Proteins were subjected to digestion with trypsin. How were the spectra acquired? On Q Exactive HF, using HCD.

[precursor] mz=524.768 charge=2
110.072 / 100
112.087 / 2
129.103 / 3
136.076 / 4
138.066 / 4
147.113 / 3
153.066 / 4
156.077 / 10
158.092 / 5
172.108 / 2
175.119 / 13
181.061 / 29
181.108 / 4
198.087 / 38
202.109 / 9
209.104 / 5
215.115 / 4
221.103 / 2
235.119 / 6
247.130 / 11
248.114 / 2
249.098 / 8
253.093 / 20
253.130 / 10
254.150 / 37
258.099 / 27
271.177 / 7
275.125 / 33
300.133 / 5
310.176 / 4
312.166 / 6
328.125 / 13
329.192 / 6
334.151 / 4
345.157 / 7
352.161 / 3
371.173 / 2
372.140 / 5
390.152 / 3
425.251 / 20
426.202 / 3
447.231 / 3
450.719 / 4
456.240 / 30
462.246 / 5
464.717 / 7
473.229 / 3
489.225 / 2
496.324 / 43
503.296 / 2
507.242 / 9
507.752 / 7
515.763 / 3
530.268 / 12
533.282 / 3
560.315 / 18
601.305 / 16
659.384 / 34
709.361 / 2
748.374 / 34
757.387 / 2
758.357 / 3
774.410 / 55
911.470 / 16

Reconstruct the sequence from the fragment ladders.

The precursor ion at m/z 524.768 carries charge 2+, so its neutral mass is 1047.521 Da.

y series | from C-terminus | start H2O + H+ (19.018):
y1 175.119: +156.101 = R
y(n) 503.296: +328.177 = an open gap
y(n) 560.315: +57.019 = G
y(n) 659.384: +99.069 = V
y(n) 774.410: +115.026 = D
y(n) 911.470: +137.060 = H
Last y ion to MH+: 137.06 = H

The b series is read from the N-terminus and starts from a proton (1.007):
b2 275.125: +274.118 = a gap consistent with H + H
b3 390.152: +115.027 = D
b4 489.225: +99.073 = V

Putting the steps together: HHDVG<328.177>R. This is not a full sequence.

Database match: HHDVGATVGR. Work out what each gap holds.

ATVG accounts for the 328.177 gap (calc. 328.175).
The peptide's calculated mass is 1047.521 Da.

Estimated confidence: 99%
Peaks accounted for: 110.072 [imm(H)], 112.087 [imm(R-17)], 158.092 [y1-17], 175.119 [y1], 215.115 [y2-17], 247.130 [a2], 253.093 [int(HD)], 275.125 [b2], 352.161 [int(HDV)], 372.140 [b3-18], 390.152 [b3], 447.231 [y9-18(2+)], 456.240 [y9(2+)], 489.225 [b4], 503.296 [y5], 515.763 [prec-18(2+)], 560.315 [y6], 659.384 [y7], 757.387 [y8-17], 774.410 [y8], 911.470 [y9]